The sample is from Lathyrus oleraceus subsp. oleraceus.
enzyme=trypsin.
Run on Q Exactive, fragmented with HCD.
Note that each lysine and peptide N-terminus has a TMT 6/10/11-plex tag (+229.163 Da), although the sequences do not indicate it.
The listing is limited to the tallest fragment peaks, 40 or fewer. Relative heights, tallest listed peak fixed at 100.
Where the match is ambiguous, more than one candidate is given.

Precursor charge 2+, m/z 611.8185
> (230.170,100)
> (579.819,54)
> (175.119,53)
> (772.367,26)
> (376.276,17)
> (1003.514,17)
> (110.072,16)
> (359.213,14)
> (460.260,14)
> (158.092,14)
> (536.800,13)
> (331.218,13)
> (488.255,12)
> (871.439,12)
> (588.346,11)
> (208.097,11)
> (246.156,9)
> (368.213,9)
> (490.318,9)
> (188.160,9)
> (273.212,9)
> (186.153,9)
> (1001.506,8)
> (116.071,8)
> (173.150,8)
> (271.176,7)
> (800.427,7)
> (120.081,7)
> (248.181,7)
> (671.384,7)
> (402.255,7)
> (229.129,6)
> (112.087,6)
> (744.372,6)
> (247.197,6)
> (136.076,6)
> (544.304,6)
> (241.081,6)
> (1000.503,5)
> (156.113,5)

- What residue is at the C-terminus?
  Arginine, written R.

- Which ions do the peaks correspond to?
  175.119 (y1), 588.346 (y5), 359.213 (b1), 488.255 (b2), 158.092 (y1-NH3), 271.176 (y2-NH3), 671.384 (y6-CH4SO), 800.427 (y7-CH4SO), 772.367 (b5-CH4SO), 871.439 (b6-CH4SO), 331.218 (a1), 460.260 (a2), 579.819 (p-CH4SO 2+), 112.087 (imm R-NH3), 230.170 (intact tag)

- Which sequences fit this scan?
  EEM(ox)SNVLR
Estimated confidence: secure, 98%

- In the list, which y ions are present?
  y1 and y5.

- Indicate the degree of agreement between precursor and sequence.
  We calculate m/z 611.8186, so the error is -0.1 ppm.

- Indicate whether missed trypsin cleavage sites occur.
  It has none.